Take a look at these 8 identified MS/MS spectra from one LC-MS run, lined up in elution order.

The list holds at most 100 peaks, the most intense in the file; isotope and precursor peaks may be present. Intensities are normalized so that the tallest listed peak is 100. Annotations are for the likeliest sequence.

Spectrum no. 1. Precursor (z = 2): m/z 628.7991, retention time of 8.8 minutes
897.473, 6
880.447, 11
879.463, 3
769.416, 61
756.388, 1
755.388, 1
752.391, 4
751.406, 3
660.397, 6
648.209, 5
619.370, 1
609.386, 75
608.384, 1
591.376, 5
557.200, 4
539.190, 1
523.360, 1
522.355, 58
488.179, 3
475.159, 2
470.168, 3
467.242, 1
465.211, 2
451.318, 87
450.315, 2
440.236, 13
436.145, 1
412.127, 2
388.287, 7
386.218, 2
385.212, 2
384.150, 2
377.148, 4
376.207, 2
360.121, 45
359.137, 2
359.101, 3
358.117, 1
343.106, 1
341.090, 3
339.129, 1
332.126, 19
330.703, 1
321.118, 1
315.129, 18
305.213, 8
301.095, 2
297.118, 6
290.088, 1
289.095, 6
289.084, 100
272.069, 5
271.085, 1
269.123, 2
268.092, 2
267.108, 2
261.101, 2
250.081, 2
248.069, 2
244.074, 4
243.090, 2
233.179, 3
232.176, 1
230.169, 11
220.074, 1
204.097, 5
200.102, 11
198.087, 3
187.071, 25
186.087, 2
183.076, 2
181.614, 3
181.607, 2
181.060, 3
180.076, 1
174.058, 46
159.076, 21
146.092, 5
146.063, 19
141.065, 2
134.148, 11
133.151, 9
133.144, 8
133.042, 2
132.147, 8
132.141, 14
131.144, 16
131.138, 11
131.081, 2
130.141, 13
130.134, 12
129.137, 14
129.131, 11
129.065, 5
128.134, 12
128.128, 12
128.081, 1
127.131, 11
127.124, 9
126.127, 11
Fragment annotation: 126.127 reporter ion, 127.124 reporter ion, 127.131 reporter ion, 128.128 reporter ion, 128.134 reporter ion, 129.131 reporter ion, 129.137 reporter ion, 130.134 reporter ion, 130.141 reporter ion, 131.081 internal-SA-CO, 131.138 reporter ion, 131.144 reporter ion, 132.141 reporter ion, 132.147 reporter ion, 133.042 imm(C(cam)), 133.144 reporter ion, 133.151 reporter ion, 134.148 reporter ion, 141.065 internal-SA-H2O, 146.063 a1, 159.076 internal-SA, 174.058 b1, 187.071 internal-DA, 200.102 internal-AQ, 220.074 internal-C[Carbamidomethyl]S-CO, 248.069 internal-C[Carbamidomethyl]S, 261.101 internal-QC[Carbamidomethyl]-CO, 289.084 b2, 289.095 internal-QC[Carbamidomethyl], 290.088 b2 13C, 305.213 tag ion, 315.129 internal-DAQ, 332.126 a3, 360.121 b3, 376.207 y4-H2O²⁺, 385.212 y4²⁺, 440.236 y5-H2O²⁺, 451.318 y1, 470.168 b4-H2O, 475.159 internal-DAQC[Carbamidomethyl], 488.179 b4, 522.355 y2, 523.360 y2 13C, 591.376 y3-H2O, 609.386 y3, 648.209 b5, 751.406 y4-H2O, 752.391 y4-NH3, 769.416 y4, 879.463 y5-H2O, 880.447 y5-NH3, 897.473 y5
Plausible peptides:
1. [Acetyl]-MDAQC[Carbamidomethyl]SAK[TMTpro] 99%

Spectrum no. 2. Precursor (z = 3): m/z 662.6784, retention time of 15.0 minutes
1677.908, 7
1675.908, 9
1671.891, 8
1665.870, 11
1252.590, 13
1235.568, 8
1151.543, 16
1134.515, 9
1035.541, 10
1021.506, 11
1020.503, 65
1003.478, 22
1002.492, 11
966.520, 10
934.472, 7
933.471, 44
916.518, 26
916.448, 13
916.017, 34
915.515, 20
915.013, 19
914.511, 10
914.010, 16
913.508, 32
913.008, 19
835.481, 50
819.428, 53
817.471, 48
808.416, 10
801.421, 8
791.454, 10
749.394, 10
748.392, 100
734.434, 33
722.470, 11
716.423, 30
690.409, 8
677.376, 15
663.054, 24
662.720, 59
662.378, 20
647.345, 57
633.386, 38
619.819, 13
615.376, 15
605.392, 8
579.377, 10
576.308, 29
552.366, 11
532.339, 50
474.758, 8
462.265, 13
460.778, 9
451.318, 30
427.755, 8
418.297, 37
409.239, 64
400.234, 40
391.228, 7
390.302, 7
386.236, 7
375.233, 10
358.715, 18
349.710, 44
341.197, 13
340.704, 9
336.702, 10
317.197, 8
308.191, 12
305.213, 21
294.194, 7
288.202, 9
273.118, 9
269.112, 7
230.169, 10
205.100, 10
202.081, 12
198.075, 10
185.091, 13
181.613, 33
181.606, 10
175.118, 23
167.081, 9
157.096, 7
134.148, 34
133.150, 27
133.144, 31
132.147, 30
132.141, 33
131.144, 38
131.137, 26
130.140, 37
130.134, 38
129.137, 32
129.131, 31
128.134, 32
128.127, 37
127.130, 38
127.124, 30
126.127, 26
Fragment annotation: 126.127 reporter ion, 127.124 reporter ion, 127.130 reporter ion, 128.127 reporter ion, 128.134 reporter ion, 129.131 reporter ion, 129.137 reporter ion, 130.134 reporter ion, 130.140 reporter ion, 131.137 reporter ion, 131.144 reporter ion, 132.141 reporter ion, 132.147 reporter ion, 133.144 reporter ion, 133.150 reporter ion, 134.148 reporter ion, 175.118 y1, 202.081 internal-SN, 273.118 internal-SNA, 288.202 y2, 305.213 tag ion, 375.233 y3, 390.302 a1, 418.297 b1, 462.265 y4, 532.339 b2, 576.308 y5, 605.392 a3, 615.376 b3-H2O, 633.386 b3, 647.345 y6, 716.423 b4-H2O, 734.434 b4, 748.392 y7, 749.394 y7 13C, 801.421 y8-H2O, 817.471 b5-H2O, 819.428 y8, 835.481 b5, 916.448 y9-NH3, 933.471 y9, 934.472 y9 13C, 966.520 b6, 1002.492 y10-H2O, 1003.478 y10-NH3, 1020.503 y10, 1021.506 y10 13C, 1035.541 b7-H2O, 1134.515 y11-NH3, 1151.543 y11, 1235.568 y12-NH3, 1252.590 y12
Plausible peptides:
1. [TMTpro]-LNTTTMSNATANSSIR 90%

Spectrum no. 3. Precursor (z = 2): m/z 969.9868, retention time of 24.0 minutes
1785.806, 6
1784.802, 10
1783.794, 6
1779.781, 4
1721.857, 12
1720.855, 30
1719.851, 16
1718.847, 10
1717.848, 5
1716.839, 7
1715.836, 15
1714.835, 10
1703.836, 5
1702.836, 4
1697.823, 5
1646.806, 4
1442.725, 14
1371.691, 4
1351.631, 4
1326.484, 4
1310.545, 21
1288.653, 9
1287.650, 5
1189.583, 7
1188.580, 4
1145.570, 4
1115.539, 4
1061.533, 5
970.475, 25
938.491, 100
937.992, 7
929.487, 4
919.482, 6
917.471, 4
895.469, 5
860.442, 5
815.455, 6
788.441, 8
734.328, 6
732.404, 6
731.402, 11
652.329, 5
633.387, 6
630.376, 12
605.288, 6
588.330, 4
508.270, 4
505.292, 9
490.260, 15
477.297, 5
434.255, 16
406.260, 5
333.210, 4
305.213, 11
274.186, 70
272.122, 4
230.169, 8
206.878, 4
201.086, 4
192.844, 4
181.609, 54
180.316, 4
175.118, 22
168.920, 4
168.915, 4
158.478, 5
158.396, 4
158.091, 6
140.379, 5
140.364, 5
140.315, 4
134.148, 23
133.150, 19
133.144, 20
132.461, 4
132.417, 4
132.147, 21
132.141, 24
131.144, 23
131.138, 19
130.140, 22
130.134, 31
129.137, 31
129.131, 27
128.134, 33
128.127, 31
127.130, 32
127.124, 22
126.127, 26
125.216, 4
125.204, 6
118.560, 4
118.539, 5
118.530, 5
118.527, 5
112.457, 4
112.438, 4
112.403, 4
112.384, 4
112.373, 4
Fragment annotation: 126.127 reporter ion, 127.124 reporter ion, 127.130 reporter ion, 128.127 reporter ion, 128.134 reporter ion, 129.131 reporter ion, 129.137 reporter ion, 130.134 reporter ion, 130.140 reporter ion, 131.138 reporter ion, 131.144 reporter ion, 132.141 reporter ion, 132.147 reporter ion, 133.144 reporter ion, 133.150 reporter ion, 134.148 reporter ion, 158.091 y1-NH3, 175.118 y1, 305.213 tag ion, 406.260 a1, 434.255 b1, 477.297 a2, 505.292 b2, 588.330 b3-CH4SO, 652.329 b3, 731.402 y7, 732.404 y7 13C, 815.455 b5-CH4SO, 860.442 y8, 937.992 parent-CH4SO²⁺, 1188.580 y11, 1287.650 y12
Plausible peptides:
1. [TMTpro]-EAM[Oxidation]VQAEEAAAEITR 90%

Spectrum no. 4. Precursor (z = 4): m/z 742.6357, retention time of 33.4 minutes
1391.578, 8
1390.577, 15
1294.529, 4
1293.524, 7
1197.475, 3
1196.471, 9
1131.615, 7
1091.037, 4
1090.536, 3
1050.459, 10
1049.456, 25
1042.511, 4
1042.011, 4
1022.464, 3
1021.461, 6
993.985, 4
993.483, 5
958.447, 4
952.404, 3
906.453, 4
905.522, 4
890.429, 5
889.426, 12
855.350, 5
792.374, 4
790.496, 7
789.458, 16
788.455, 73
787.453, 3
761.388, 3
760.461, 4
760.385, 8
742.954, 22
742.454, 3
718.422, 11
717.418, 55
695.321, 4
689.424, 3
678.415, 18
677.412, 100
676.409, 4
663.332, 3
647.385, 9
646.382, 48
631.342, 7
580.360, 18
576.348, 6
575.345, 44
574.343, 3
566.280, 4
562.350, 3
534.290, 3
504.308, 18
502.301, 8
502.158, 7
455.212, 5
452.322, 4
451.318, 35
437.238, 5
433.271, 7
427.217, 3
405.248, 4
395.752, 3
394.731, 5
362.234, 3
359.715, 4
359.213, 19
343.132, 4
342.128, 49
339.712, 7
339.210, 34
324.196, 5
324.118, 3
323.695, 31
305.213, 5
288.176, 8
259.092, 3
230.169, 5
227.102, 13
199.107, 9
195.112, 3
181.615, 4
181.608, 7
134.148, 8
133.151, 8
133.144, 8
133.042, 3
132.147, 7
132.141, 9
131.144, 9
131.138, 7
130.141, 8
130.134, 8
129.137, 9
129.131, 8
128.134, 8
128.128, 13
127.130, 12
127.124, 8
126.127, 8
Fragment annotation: 126.127 reporter ion, 127.124 reporter ion, 127.130 reporter ion, 128.128 reporter ion, 128.134 reporter ion, 129.131 reporter ion, 129.137 reporter ion, 130.134 reporter ion, 130.141 reporter ion, 131.138 reporter ion, 131.144 reporter ion, 132.141 reporter ion, 132.147 reporter ion, 133.042 imm(C(cam)), 133.144 reporter ion, 133.151 reporter ion, 134.148 reporter ion, 195.112 internal-PP, 199.107 internal-PE-CO, 227.102 internal-PE, 259.092 internal-EE, 305.213 tag ion, 324.118 internal-PED-H2O, 339.210 y3²⁺, 339.712 y3²⁺ 13C, 342.128 internal-PED, 343.132 internal-PED 13C, 362.234 b1, 395.752 y4²⁺, 405.248 internal-PPPI, 433.271 b2, 437.238 internal-PPIE, 451.318 y1, 452.322 y1 13C, 455.212 internal-PEDL, 502.158 internal-C[Carbamidomethyl]PED, 502.301 internal-PPPPI, 504.308 b3, 534.290 internal-PPPIE, 562.350 y2-H2O, 566.280 internal-PPIEE, 575.345 b4, 576.348 b4 13C, 580.360 y2, 631.342 internal-PPPPIE, 646.382 b5, 647.385 b5 13C, 663.332 internal-PPPIEE, 677.412 y3, 678.415 y3 13C, 689.424 a6, 695.321 internal-PPIEEE, 717.418 b6, 718.422 b6 13C, 760.461 a7, 788.455 b7, 789.458 b7 13C, 790.496 y4, 905.522 y5, 993.483 y14²⁺, 993.985 y14²⁺ 13C, 1042.011 y15²⁺, 1042.511 y15²⁺ 13C, 1090.536 y16²⁺, 1091.037 y16²⁺ 13C, 1131.615 y7
Plausible peptides:
1. [TMTpro]-GAAAAAAPPPPIEEEC[Carbamidomethyl]PEDLPEK[TMTpro] 99%

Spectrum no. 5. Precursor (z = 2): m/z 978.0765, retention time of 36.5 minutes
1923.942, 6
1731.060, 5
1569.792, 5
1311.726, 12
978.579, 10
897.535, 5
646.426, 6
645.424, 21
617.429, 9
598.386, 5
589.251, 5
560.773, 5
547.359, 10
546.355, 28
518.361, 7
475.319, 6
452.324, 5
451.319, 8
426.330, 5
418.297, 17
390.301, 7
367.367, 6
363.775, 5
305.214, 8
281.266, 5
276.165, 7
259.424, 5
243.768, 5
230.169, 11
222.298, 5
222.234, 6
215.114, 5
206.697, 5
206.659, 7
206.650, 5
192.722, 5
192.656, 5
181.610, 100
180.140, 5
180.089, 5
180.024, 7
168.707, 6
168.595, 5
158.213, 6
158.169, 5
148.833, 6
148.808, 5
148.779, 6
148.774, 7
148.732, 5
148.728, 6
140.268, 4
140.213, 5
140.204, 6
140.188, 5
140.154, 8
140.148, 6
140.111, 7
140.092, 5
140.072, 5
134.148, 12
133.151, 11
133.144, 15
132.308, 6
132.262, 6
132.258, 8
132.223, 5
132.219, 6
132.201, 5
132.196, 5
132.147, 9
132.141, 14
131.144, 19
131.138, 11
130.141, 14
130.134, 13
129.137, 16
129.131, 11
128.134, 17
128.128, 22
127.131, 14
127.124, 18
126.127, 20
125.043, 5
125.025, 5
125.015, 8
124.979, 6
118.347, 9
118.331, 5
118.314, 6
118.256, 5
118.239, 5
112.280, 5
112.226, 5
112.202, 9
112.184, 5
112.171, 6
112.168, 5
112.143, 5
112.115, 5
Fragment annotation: 126.127 reporter ion, 127.124 reporter ion, 127.131 reporter ion, 128.128 reporter ion, 128.134 reporter ion, 129.131 reporter ion, 129.137 reporter ion, 130.134 reporter ion, 130.141 reporter ion, 131.138 reporter ion, 131.144 reporter ion, 132.141 reporter ion, 132.147 reporter ion, 133.144 reporter ion, 133.151 reporter ion, 134.148 reporter ion, 305.214 tag ion, 390.301 a1, 418.297 b1, 451.319 y1, 452.324 y1 13C, 475.319 b2, 518.361 a3, 546.355 b3, 547.359 b3 13C, 598.386 y2, 617.429 a4, 645.424 b4, 646.426 b4 13C, 897.535 y5
Plausible peptides:
1. [TMTpro]-LGAVPATSGPTTFK[TMTpro] 99%

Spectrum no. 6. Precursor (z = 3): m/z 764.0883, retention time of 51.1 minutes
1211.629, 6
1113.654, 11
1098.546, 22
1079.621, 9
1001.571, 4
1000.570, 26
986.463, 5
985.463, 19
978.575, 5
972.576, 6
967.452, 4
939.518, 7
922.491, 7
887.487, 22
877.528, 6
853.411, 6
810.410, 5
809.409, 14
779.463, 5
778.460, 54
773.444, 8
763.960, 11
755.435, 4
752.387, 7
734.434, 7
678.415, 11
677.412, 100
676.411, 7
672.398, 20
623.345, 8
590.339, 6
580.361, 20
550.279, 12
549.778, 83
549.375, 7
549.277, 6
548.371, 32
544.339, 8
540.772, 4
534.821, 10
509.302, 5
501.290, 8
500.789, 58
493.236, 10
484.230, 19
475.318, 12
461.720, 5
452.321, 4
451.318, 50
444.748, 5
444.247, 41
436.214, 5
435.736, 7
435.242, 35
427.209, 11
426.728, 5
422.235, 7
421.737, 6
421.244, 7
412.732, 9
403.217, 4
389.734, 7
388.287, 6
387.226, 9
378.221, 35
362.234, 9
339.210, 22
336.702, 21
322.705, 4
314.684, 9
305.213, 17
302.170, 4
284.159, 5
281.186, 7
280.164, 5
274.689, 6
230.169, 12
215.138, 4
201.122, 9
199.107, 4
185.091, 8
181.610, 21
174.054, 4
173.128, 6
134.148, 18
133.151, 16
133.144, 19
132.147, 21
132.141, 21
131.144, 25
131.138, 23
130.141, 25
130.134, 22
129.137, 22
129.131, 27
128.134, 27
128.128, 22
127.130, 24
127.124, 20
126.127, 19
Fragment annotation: 126.127 reporter ion, 127.124 reporter ion, 127.130 reporter ion, 128.128 reporter ion, 128.134 reporter ion, 129.131 reporter ion, 129.137 reporter ion, 130.134 reporter ion, 130.141 reporter ion, 131.138 reporter ion, 131.144 reporter ion, 132.141 reporter ion, 132.147 reporter ion, 133.144 reporter ion, 133.151 reporter ion, 134.148 reporter ion, 305.213 tag ion, 339.210 y3²⁺, 389.734 y4²⁺, 451.318 y1, 452.321 y1 13C, 580.361 y2, 677.412 y3, 678.415 y3 13C, 778.460 y4, 779.463 y4 13C
Plausible peptides:
1. [TMTpro]-FM[Oxidation]REVERLMTPEK[TMTpro] 85%
2. [TMTpro]-FMREVERLM[Oxidation]TPEK[TMTpro] 10%
Localization is not certain.

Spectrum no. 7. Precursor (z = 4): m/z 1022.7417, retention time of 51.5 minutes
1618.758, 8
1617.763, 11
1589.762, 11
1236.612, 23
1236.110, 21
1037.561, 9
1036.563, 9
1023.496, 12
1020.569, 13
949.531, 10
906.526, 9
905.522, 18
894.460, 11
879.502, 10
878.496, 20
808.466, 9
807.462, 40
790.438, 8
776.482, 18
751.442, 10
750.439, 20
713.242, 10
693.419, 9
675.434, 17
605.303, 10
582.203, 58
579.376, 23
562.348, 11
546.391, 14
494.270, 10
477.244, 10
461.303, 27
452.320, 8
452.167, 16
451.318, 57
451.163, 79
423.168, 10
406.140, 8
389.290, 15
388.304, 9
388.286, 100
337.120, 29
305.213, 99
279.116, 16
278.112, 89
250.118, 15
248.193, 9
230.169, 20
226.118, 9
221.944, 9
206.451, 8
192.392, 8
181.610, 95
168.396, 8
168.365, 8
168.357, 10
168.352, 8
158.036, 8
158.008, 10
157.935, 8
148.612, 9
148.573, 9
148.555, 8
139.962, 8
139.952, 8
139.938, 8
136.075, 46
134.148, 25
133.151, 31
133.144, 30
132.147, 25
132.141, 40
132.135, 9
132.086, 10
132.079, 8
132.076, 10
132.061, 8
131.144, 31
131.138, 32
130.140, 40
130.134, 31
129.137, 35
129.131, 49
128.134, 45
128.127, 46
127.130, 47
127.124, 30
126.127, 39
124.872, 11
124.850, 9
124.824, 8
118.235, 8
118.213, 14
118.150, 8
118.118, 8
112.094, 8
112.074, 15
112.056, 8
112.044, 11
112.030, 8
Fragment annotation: 126.127 reporter ion, 127.124 reporter ion, 127.130 reporter ion, 128.127 reporter ion, 128.134 reporter ion, 129.131 reporter ion, 129.137 reporter ion, 130.134 reporter ion, 130.140 reporter ion, 131.138 reporter ion, 131.144 reporter ion, 132.135 reporter ion, 132.141 reporter ion, 132.147 reporter ion, 133.144 reporter ion, 133.151 reporter ion, 134.148 reporter ion, 136.075 imm(Y), 305.213 tag ion, 337.120 b2, 423.168 a3, 451.163 b3, 451.318 y1, 452.167 b3 13C, 452.320 y1 13C, 477.244 internal-PPGPQ, 562.348 y2-NH3, 579.376 y2, 582.203 b4, 605.303 internal-PPGPQQ, 675.434 internal-ELK[TMTpro], 693.419 y3, 713.242 b5, 750.439 y4, 751.442 y4 13C, 776.482 internal-TELK[TMTpro], 790.438 y5-NH3, 807.462 y5, 808.466 y5 13C, 878.496 y6, 879.502 y6 13C, 949.531 y7, 1020.569 y8, 1236.110 y25²⁺, 1236.612 y25²⁺ 13C, 1589.762 a10, 1617.763 b10, 1618.758 b10 13C
Plausible peptides:
1. [Acetyl]-MYNMMETELK[TMTpro]PPGPQQTSGGGGGNSTAAAAGGNQK[TMTpro] 90%

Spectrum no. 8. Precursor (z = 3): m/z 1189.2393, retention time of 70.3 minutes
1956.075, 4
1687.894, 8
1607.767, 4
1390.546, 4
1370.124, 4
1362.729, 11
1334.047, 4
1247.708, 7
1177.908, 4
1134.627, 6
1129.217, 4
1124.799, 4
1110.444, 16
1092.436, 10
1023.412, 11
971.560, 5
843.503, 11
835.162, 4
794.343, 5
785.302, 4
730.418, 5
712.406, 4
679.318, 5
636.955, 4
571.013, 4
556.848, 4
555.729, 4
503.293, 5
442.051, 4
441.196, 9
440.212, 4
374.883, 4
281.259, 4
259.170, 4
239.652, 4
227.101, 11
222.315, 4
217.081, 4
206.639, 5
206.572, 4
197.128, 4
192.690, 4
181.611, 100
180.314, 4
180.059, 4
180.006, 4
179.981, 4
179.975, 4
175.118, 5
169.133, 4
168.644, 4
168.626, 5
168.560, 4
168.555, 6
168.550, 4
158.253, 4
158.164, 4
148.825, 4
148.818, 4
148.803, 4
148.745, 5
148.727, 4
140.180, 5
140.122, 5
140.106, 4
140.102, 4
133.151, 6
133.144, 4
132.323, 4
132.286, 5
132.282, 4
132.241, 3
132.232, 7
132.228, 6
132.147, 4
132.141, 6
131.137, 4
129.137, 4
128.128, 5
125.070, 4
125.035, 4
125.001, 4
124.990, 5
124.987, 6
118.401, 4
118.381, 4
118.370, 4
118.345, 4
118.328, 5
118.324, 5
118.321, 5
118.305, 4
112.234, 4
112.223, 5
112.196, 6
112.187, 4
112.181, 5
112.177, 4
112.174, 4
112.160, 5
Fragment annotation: 128.128 reporter ion, 129.137 reporter ion, 131.137 reporter ion, 132.141 reporter ion, 132.147 reporter ion, 133.144 reporter ion, 133.151 reporter ion, 175.118 y1, 440.212 internal-PVQD, 441.196 internal-PEVD, 503.293 y4, 679.318 b4, 712.406 y6-H2O, 730.418 y6, 794.343 b5, 843.503 y7, 971.560 y8, 1023.412 b8, 1092.436 b9-H2O, 1110.444 b9, 1134.627 y9, 1247.708 y10, 1362.729 y11, 1687.894 y14
Plausible peptides:
1. [TMTpro]-GSDDDGGDSPVQDIDTPEVDLYQLQVNTLR 90%

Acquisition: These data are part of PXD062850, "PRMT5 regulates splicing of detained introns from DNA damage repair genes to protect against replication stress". The analysed material came from Homo sapiens. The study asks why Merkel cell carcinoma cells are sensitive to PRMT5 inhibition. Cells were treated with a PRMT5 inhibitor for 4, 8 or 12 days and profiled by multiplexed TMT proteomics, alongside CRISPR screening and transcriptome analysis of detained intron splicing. Urea lysis, reduction and alkylation, chloroform-methanol precipitation, LysC/trypsin digestion, TMT labelling, basic pH reversed-phase fractionation (96 concatenated to 24, 12 analysed), LC-MS/MS on Orbitrap Eclipse. Sample conditions: material: Merkel cell carcinoma cells. Peptides were produced with trypsin as the protease. Fragment spectra were generated by HCD and measured on Orbitrap Eclipse.